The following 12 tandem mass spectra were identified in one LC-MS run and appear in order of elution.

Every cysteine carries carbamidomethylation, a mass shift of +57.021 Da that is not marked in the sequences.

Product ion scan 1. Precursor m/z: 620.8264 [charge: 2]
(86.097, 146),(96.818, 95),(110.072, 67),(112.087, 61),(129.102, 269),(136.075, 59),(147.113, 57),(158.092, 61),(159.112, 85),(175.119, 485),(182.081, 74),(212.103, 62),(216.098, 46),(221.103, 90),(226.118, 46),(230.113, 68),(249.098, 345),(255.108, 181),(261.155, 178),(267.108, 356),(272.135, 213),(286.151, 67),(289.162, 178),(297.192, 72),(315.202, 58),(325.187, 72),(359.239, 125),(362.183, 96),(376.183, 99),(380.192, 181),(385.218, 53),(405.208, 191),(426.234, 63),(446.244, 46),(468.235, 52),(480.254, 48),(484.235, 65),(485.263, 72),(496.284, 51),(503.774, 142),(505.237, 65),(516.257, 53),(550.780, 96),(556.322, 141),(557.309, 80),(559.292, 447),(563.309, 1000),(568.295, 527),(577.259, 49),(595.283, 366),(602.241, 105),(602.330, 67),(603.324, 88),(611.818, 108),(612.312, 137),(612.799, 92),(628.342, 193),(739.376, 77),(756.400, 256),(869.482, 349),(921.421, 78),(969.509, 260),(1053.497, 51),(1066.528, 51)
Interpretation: DRPSSAPANAVR
Reliability: very likely
PTMs: none
Peak identities:
* 112.087 = imm. R-NH3
* 158.092 = y1-NH3
* 175.119 = y1
* 255.108 = b2-NH3
* 272.135 = b2
* 484.235 = b10^2+
* 485.263 = y10^2+
* 563.309 = y11^2+
* 611.818 = precursor-H2O^2+
* 612.312 = precursor-NH3^2+
* 969.509 = y10
* 1066.528 = b11

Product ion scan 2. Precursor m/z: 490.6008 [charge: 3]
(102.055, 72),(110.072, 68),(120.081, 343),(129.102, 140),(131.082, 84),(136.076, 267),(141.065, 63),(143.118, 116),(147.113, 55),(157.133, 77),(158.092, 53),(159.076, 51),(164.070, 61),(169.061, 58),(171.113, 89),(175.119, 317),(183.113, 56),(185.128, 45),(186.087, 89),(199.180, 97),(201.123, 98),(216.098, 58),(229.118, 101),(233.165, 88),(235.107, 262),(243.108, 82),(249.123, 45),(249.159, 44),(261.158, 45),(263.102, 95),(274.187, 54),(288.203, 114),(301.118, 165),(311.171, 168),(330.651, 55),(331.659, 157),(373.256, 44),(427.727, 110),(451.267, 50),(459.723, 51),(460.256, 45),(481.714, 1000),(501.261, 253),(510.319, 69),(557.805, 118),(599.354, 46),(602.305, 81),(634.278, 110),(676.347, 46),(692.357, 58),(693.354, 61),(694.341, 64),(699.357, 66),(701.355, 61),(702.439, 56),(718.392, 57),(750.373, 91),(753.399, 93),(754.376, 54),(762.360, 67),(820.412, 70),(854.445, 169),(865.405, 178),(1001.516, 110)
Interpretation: ANGLIFTNEHVVR
Reliability: near certain
PTMs: none
Peak identities:
* 102.055 = imm. E
* 110.072 = imm. H
* 120.081 = imm. F
* 158.092 = a2
* 169.061 = b2-NH3
* 175.119 = y1
* 186.087 = b2
* 243.108 = b3
* 274.187 = y2
* 373.256 = y3
* 427.727 = y7^2+
* 451.267 = b5-H2O
* 501.261 = y8^2+
* 510.319 = y4
* 557.805 = y9^2+
* 753.399 = y6
* 854.445 = y7
* 1001.516 = y8

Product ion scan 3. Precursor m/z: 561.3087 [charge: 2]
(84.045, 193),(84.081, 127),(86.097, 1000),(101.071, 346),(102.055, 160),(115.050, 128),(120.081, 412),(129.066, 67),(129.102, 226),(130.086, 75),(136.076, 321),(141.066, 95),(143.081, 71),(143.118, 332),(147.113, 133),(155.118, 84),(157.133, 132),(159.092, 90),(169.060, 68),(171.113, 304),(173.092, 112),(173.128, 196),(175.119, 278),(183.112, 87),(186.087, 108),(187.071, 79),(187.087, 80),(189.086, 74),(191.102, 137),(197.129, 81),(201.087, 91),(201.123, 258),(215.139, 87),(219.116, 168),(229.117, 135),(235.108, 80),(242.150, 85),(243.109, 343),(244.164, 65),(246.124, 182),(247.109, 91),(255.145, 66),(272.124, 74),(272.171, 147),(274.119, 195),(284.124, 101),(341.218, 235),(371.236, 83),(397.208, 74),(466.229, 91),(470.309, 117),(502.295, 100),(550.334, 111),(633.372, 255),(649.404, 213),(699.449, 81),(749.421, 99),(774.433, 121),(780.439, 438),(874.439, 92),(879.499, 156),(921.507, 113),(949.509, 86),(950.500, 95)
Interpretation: GGQVFYVVPR
Reliability: near certain
PTMs: none
Peak identities:
* 84.045 = imm. Q-NH3
* 101.071 = imm. Q
* 115.050 = b2
* 120.081 = imm. F
* 136.076 = imm. Y
* 175.119 = y1
* 243.109 = b3
* 255.145 = y2-NH3
* 272.171 = y2
* 371.236 = y3
* 470.309 = y4
* 633.372 = y5
* 780.439 = y6
* 879.499 = y7

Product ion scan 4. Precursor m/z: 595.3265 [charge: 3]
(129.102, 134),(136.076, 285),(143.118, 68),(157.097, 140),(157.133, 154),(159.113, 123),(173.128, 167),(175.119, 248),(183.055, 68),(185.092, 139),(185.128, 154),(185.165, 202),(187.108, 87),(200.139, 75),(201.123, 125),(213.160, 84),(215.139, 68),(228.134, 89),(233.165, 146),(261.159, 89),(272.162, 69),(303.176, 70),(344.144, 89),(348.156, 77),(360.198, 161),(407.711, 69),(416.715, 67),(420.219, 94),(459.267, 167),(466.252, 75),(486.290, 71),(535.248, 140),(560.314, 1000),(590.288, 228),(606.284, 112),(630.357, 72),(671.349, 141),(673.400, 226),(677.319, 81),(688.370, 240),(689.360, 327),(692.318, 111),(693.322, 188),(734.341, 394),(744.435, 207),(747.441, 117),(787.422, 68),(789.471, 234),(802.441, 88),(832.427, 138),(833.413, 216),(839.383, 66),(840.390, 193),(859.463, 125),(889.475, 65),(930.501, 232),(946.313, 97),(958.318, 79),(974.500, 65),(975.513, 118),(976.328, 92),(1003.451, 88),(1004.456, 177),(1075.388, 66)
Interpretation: LASIENINGQAITVANR
Reliability: near certain
PTMs: none
Peak identities:
* 157.133 = a2
* 175.119 = y1
* 185.128 = b2
* 272.162 = b3
* 360.198 = y3
* 459.267 = y4
* 560.314 = y5
* 673.400 = y6
* 744.435 = y7
Probably co-isolated: LFAGLVGASEAR (2+), giving b2 261.159, y6 590.288, y7 689.360, y8 802.441, y9 859.463, y10 930.501

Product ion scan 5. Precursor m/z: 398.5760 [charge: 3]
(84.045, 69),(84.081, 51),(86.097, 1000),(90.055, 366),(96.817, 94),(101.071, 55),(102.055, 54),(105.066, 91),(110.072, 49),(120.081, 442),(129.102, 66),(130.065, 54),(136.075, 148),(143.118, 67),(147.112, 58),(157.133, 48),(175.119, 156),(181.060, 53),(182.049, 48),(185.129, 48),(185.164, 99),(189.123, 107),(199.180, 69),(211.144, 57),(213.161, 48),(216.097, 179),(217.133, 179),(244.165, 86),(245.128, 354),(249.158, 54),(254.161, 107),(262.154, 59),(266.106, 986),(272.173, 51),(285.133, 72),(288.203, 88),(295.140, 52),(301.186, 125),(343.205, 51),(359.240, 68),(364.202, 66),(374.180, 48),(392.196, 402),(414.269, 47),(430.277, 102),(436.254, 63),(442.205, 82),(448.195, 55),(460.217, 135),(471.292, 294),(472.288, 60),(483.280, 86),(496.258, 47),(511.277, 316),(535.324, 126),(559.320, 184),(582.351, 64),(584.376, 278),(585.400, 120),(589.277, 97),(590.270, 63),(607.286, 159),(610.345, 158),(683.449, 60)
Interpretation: RPWAVLGLGPK
Reliability: near certain
PTMs: none
Peak identities:
* 84.081 = imm. K-NH3
* 86.097 = imm. L/I
* 129.102 = y1-H2O
* 147.112 = y1
* 244.165 = y2
* 254.161 = b2
* 301.186 = y3
* 414.269 = y4
* 471.292 = y5
* 483.280 = a4
* 511.277 = b4
* 582.351 = a5
* 584.376 = y6
* 610.345 = b5
* 683.449 = y7

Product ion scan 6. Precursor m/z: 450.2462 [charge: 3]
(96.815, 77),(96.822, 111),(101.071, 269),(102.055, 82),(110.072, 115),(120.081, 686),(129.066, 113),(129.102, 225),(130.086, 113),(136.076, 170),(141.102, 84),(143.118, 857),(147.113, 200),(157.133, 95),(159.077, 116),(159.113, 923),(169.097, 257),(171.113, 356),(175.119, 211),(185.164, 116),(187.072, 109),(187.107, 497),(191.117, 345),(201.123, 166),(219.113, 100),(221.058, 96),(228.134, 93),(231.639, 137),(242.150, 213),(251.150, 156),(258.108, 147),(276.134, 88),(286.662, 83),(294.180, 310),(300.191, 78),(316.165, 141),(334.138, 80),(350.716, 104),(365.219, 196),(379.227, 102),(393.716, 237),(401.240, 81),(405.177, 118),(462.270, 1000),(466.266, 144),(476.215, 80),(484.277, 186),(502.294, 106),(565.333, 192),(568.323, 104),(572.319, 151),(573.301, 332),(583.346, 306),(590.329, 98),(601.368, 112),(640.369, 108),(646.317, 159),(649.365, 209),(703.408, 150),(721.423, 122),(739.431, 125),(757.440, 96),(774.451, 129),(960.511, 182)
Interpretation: AVAFGEALQPAFK
Reliability: near certain
PTMs: none
Peak identities:
* 101.071 = imm. Q
* 102.055 = imm. E
* 120.081 = imm. F
* 129.102 = y1-H2O
* 130.086 = y1-NH3
* 143.118 = a2
* 147.113 = y1
* 171.113 = b2
* 231.639 = y4^2+
* 242.150 = b3
* 258.108 = int(GEA)
* 276.134 = int(AFG)
* 294.180 = y2
* 316.165 = int(PAF)
* 334.138 = int(FGE)
* 365.219 = y3
* 405.177 = int(AFGE)
* 462.270 = y4
* 573.301 = y5-NH3
* 590.329 = y5
* 646.317 = b7
* 703.408 = y6
* 774.451 = y7
* 960.511 = y9

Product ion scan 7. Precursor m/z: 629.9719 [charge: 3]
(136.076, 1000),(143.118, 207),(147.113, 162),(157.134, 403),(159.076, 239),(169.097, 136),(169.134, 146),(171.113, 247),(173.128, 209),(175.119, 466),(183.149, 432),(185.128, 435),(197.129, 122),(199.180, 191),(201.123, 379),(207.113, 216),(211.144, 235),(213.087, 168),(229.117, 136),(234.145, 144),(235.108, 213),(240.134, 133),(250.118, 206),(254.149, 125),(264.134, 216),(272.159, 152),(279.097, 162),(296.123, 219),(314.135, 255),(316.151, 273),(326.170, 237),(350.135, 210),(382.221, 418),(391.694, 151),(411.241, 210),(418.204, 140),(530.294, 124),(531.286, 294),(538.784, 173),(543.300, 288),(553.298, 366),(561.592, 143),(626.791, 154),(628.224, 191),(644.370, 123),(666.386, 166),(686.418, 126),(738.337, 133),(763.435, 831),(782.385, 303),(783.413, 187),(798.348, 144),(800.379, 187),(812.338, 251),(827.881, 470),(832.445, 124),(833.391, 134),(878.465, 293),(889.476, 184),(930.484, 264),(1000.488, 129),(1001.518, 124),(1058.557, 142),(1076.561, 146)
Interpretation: LAYDSFDPTDPLGYVSK
Reliability: near certain
PTMs: none
Peak identities:
* 136.076 = imm. Y
* 147.113 = y1
* 157.134 = a2
* 185.128 = b2
* 234.145 = y2
* 296.123 = int(DPT-H2O)
* 314.135 = int(DPT)
* 326.170 = int(DPL)
* 350.135 = int(AYD)
* 382.221 = y7^2+
* 530.294 = int(PLGYV)
* 538.784 = y10^2+
* 553.298 = y5
* 666.386 = y6
* 763.435 = y7
* 812.338 = b7
* 878.465 = y8
* 1058.557 = y10-H2O
* 1076.561 = y10

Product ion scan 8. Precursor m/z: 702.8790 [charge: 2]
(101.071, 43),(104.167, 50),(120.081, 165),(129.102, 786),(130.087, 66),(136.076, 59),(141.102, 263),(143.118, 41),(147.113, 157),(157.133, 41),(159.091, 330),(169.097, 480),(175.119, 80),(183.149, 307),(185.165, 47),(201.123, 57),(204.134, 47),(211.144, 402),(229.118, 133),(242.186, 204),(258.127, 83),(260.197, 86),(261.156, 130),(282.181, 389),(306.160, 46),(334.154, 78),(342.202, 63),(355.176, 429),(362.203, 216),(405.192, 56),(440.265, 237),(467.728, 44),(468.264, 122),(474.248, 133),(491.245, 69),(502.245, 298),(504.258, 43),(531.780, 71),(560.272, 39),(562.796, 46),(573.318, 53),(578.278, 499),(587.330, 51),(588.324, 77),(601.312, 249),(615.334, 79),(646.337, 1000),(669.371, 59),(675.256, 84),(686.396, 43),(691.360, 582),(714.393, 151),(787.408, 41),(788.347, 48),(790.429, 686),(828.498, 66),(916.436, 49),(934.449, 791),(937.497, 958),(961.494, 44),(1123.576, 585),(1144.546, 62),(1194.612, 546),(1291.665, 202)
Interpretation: IPAWFVISETGGK
Reliability: near certain
PTMs: none
Peak identities:
* 120.081 = imm. F
* 129.102 = y1-H2O
* 130.087 = y1-NH3
* 141.102 = int(PA-CO)
* 147.113 = y1
* 159.091 = imm. W
* 169.097 = int(PA)
* 183.149 = a2
* 201.123 = int(IS)
* 204.134 = y2
* 211.144 = b2
* 261.156 = y3
* 282.181 = b3
* 306.160 = int(WF-CO)
* 334.154 = int(WF)
* 355.176 = int(PAW)
* 362.203 = y4
* 405.192 = int(AWF)
* 440.265 = a4
* 468.264 = b4
* 491.245 = y5
* 502.245 = int(PAWF)
* 504.258 = int(AWFV)
* 560.272 = y6-H2O
* 578.278 = y6
* 587.330 = a5
* 601.312 = int(PAWFV)
* 615.334 = b5
* 646.337 = y12^2+
* 691.360 = y7
* 714.393 = b6
* 790.429 = y8
* 937.497 = y9
* 1123.576 = y10
* 1194.612 = y11
* 1291.665 = y12

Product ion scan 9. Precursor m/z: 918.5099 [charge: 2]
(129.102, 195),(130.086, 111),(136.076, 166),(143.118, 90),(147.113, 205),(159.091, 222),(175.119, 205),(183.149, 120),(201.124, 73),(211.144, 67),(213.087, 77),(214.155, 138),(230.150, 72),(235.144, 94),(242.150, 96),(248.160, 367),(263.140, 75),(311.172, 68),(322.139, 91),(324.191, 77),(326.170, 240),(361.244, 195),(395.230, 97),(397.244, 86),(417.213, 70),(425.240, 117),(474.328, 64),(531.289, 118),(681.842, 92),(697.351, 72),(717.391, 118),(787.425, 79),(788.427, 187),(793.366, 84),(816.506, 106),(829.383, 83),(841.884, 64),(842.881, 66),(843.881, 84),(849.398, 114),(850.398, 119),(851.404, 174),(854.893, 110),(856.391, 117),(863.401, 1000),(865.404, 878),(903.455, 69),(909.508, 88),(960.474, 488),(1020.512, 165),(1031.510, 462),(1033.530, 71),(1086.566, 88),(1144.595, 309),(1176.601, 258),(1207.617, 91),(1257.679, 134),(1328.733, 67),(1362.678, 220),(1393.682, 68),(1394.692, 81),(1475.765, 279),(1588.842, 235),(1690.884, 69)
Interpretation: [Gln->pyro-Glu]-QLVAAGERPDGVWLITK
Reliability: very likely
PTMs: cyclisation to pyroglutamate on the N-terminus
Peak identities:
* 129.102 = y1-H2O
* 130.086 = y1-NH3
* 147.113 = y1
* 159.091 = imm. W
* 230.150 = y2-H2O
* 242.150 = int(VAA)
* 248.160 = y2
* 324.191 = b3
* 361.244 = y3
* 395.230 = b4
* 474.328 = y4
* 681.842 = b13^2+
* 1020.512 = b10
* 1176.601 = b12
* 1362.678 = b13
* 1475.765 = b14
* 1588.842 = b15

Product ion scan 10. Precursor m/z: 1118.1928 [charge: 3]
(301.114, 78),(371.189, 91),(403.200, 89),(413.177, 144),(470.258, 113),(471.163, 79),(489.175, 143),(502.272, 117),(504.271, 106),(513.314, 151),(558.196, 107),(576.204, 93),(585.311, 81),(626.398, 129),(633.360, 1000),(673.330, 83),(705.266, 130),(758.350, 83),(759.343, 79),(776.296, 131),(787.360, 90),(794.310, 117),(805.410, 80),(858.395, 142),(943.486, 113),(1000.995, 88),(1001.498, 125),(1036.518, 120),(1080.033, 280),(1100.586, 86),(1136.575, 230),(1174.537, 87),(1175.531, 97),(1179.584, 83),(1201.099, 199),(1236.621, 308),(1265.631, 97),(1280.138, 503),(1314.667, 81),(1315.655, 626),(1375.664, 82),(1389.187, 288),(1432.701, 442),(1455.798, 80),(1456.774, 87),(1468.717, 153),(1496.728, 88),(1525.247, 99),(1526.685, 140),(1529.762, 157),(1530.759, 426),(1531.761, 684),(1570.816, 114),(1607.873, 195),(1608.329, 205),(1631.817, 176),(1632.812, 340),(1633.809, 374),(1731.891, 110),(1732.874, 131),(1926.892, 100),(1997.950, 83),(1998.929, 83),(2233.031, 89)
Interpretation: DGMGGASFASAELSADSLDDRPAVQVGDPFLEK
Reliability: near certain
PTMs: none
Peak identities:
* 471.163 = b6-H2O
* 489.175 = b6
* 558.196 = b7-H2O
* 576.204 = b7
* 633.360 = y5
* 705.266 = b8-H2O
* 776.296 = b9-H2O
* 794.310 = b9
* 805.410 = y7
* 943.486 = y17^2+
* 1000.995 = y18^2+
* 1001.498 = y18^2+ isotope
* 1036.518 = y19^2+
* 1080.033 = y20^2+
* 1136.575 = y21^2+
* 1201.099 = y22^2+
* 1236.621 = y23^2+
* 1280.138 = y24^2+
* 1315.655 = y25^2+
* 1389.187 = y26^2+
* 1432.701 = y27^2+
* 1455.798 = y13
* 1496.728 = y29^2+
* 1525.247 = y30^2+
* 1570.816 = y14

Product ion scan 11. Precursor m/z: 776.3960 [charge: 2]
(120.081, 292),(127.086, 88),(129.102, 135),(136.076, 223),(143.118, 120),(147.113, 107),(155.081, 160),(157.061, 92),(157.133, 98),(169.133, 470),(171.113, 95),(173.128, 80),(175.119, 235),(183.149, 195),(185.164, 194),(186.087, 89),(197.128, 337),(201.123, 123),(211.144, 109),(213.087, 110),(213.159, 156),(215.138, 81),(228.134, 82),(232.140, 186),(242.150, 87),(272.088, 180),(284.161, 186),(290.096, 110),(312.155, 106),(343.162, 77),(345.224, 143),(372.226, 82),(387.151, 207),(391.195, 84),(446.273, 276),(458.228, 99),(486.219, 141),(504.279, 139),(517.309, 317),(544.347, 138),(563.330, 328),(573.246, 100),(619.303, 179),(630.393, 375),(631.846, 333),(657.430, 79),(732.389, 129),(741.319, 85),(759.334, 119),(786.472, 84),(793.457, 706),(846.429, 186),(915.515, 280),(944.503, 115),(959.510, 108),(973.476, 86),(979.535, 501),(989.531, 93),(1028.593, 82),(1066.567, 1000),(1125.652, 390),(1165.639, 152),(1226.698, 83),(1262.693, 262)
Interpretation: SSDPVSWYLATIGR
Reliability: near certain
PTMs: none
Peak identities:
* 136.076 = imm. Y
* 143.118 = int(IG-CO)
* 157.061 = b2-H2O
* 169.133 = int(PV-CO)
* 171.113 = int(IG)
* 175.119 = y1
* 197.128 = int(PV)
* 213.087 = int(DP)
* 215.138 = int(TI)
* 232.140 = y2
* 272.088 = b3-H2O
* 284.161 = int(PVS)
* 290.096 = b3
* 312.155 = int(DPV)
* 345.224 = y3
* 387.151 = b4
* 446.273 = y4
* 458.228 = a5
* 486.219 = b5
* 517.309 = y5
* 573.246 = b6
* 630.393 = y6
* 631.846 = y11^2+
* 741.319 = b7-H2O
* 759.334 = b7
* 793.457 = y7
* 979.535 = y8
* 1066.567 = y9
* 1165.639 = y10
* 1262.693 = y11

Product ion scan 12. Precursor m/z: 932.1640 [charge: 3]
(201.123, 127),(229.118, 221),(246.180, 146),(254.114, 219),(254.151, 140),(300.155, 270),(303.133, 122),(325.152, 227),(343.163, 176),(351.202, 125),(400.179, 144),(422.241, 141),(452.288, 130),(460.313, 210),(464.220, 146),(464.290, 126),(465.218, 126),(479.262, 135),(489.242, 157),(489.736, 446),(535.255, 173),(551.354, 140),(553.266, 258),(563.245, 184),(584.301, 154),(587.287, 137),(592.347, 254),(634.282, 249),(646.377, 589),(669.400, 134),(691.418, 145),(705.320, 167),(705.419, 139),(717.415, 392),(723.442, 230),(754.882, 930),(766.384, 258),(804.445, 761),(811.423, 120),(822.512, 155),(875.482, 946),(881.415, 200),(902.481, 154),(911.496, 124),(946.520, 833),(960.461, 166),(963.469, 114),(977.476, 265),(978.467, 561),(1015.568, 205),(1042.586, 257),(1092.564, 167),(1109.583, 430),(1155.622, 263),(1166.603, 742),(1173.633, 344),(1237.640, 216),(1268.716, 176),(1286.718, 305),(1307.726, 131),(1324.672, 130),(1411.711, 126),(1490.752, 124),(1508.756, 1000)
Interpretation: LSAPIAGIVYGMIPSSAGYAASAGETLVK
Reliability: near certain
PTMs: none
Peak identities:
* 201.123 = b2
* 246.180 = y2
* 254.151 = b3-H2O
* 343.163 = int(PSSA)
* 351.202 = b4-H2O
* 400.179 = int(PSSAG)
* 452.288 = int(PIAGI)
* 460.313 = y4
* 464.290 = b5-H2O
* 465.218 = int(YGMI)
* 551.354 = int(PIAGIV)
* 563.245 = int(PSSAGY)
* 592.347 = b7-H2O
* 646.377 = y6
* 717.415 = y7
* 723.442 = b8
* 754.882 = y16^2+
* 804.445 = y8
* 811.423 = y17^2+
* 822.512 = b9
* 875.482 = y9
* 946.520 = y10
* 978.467 = y20-NH3^2+
* 1042.586 = b11
* 1092.564 = y11-NH3
* 1109.583 = y11
* 1155.622 = b12-H2O
* 1166.603 = y12
* 1173.633 = b12
* 1237.640 = y13
* 1268.716 = b13-H2O
* 1286.718 = b13
* 1324.672 = y14
* 1411.711 = y15
* 1490.752 = y16-H2O
* 1508.756 = y16

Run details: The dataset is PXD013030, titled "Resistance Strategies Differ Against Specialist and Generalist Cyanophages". The sample: organism: Synechococcus; treatment: cyanophage infection. The digest was prepared with trypsin. Instrument: Q Exactive (fragmentation by HCD).